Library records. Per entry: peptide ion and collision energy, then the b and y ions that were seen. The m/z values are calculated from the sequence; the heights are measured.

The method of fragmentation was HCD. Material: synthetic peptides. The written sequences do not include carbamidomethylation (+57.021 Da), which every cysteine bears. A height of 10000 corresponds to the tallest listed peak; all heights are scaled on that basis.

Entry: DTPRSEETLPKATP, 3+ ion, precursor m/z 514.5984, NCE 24
663.357 [10000] [y12++]; 513.303 [7900] [y5]; 116.071 [4099] [y1]; 713.862 [3899] [b13++];
217.082 [2800] [b2]; 916.401 [2700] [b8]; 1029.485 [1400] [b9]; 458.704 [1300] [b8++];
257.155 [1100] [y5++]; 815.353 [900] [b7]; 626.387 [600] [y6]; 727.435 [500] [y7];
470.236 [400] [b4]; 217.118 [200] [y2]; 313.697 [200] [y6++]; 408.180 [200] [b7++];
614.830 [200] [y11++]; 686.310 [200] [b6]; 416.250 [100] [y4]

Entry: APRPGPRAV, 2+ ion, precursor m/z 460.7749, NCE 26
596.352 [10000] [y6]; 366.717 [4199] [b7++]; 325.198 [4099] [b3]; 376.730 [2300] [y7++];
402.235 [1700] [b8++]; 425.256 [1000] [y8++]; 189.123 [900] [y2]; 169.097 [600] [b2];
479.272 [600] [b5]; 118.086 [300] [y1]

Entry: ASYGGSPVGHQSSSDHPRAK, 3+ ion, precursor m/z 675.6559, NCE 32
852.414 [10000] [y17++]; 751.877 [7598] [y14++]; 823.903 [2900] [y16++]; 933.946 [2800] [y18++];
608.363 [2500] [y5]; 653.816 [1700] [y12++]; 471.304 [1500] [y4]; 795.393 [1400] [y15++];
159.076 [1300] [b2]; 984.486 [700] [y9]; 304.685 [600] [y5++]; 703.350 [600] [y13++];
625.305 [500] [y11++]; 1112.544 [500] [y10]; 379.161 [300] [b4]; 977.462 [300] [y19++];
1306.625 [300] [y12]; 897.454 [200] [y8]; 523.215 [100] [b6]

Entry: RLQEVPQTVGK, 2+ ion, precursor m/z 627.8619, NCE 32
626.362 [10000] [b5]; 204.134 [7500] [y2]; 952.521 [3899] [b8]; 1051.589 [3601] [b9];
851.473 [3301] [b7]; 629.362 [3101] [y6]; 303.203 [2700] [y3]; 527.294 [2100] [b4];
476.764 [1801] [b8++]; 147.113 [1700] [y1]; 1108.611 [1700] [b10]; 404.250 [1500] [y4];
426.240 [700] [b7++]; 362.211 [400] [b6++]; 313.685 [300] [b5++]; 398.251 [300] [b3];
728.430 [300] [y7]; 532.309 [200] [y5]; 723.415 [200] [b6]; 857.473 [200] [y8];
1098.615 [200] [y10]; 270.192 [100] [b2]; 554.809 [100] [b10++]

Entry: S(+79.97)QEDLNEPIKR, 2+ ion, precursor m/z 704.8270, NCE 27
513.351 [10000] [y4]; 984.547 [9800] [y8]; 756.436 [7300] [y6]; 869.520 [5601] [y7];
175.119 [4500] [y1]; 557.299 [4500] [y9++]; 1113.590 [4199] [y9]; 621.328 [3799] [y10++];
642.393 [3201] [y5]; 492.777 [2700] [y8++]; 435.264 [1801] [y7++]; 296.064 [1400] [b2];
303.214 [1300] [y2]; 540.134 [1000] [b4]

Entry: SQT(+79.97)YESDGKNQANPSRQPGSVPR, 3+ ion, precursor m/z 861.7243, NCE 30
947.978 [10000] [y18++]; 1012.499 [8101] [y19++]; 846.948 [7700] [y16++]; 1094.031 [6099] [y20++];
216.098 [3799] [b2]; 540.799 [2800] [y10++]; 754.390 [2800] [y14++]; 904.462 [2700] [y17++];
397.112 [1700] [b3]; 597.821 [1100] [y11++]; 633.339 [1100] [y12++]; 818.437 [1000] [y15++];
612.346 [900] [y6]; 697.368 [900] [y13++]; 272.172 [500] [y2]; 689.218 [500] [b5];
740.405 [500] [y7]; 175.119 [300] [y1]

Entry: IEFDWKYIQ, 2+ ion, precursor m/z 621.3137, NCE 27
999.493 [10000] [y7]; 243.134 [9702] [b2]; 147.076 [3999] [y1]; 737.398 [3201] [y5];
852.425 [2800] [y6]; 1128.536 [2500] [y8]; 982.467 [2100] [b7]; 1095.551 [2000] [b8];
551.319 [1400] [y4]; 260.160 [700] [y2]; 500.250 [700] [y7++]; 390.202 [500] [b3];
505.229 [500] [b4]; 423.224 [400] [y3]; 691.309 [400] [b5]; 819.404 [300] [b6];
491.737 [200] [b7++]

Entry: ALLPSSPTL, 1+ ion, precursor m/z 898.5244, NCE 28
601.319 [10000] [y6]; 330.202 [4199] [y3]; 714.403 [1801] [y7]; 417.234 [1600] [y4];
569.329 [1000] [b6]; 298.213 [800] [b3]; 185.128 [700] [b2]; 233.150 [300] [y2];
395.265 [300] [b4]; 767.430 [200] [b8]; 504.266 [100] [y5]